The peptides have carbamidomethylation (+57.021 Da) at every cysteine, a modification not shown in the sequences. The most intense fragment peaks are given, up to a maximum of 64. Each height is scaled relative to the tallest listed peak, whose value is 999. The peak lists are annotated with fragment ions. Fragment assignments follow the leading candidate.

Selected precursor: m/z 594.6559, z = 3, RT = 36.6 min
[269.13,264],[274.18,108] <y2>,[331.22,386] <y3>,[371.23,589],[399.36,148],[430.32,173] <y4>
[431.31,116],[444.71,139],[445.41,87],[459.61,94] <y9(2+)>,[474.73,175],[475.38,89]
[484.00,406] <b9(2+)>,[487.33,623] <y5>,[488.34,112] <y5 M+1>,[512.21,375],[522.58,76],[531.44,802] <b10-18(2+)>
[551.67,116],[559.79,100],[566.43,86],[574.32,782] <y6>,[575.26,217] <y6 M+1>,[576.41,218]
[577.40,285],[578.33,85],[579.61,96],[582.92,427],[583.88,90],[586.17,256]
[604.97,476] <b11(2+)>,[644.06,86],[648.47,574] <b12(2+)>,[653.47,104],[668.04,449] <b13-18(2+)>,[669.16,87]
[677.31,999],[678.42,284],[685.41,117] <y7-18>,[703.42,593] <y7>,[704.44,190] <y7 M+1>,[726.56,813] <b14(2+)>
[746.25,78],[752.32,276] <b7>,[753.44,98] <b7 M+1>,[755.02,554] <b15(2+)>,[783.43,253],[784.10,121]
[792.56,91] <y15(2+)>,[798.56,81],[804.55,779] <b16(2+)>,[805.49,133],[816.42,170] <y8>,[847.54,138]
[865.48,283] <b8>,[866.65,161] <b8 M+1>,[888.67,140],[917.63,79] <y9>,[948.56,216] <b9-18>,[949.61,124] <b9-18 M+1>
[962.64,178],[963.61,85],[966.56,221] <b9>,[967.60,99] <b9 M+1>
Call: TPPDIEVLTLESGVGVR
Estimated probability: 0.90
Modifications: none
Elemental formula: C78H132N20O27
Calculated mass: 1780.9571 Da
Error: -6.3 ppm
Share of listed intensity explained: 60%
Cleavages seen: 11 of 16
Residues the ladder does not order: T1-P2, P3-V7

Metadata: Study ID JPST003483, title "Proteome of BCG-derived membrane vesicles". The material is from Mycobacterium tuberculosis variant bovis BCG. The sample: strain: BCG; material: membrane vesicles; extract: SDS-PAGE in-gel tryptic digest. Digested with trypsin. Mass spectrometer: LTQ Orbitrap Velos Pro. Fragment tolerance: 0.5 m/z.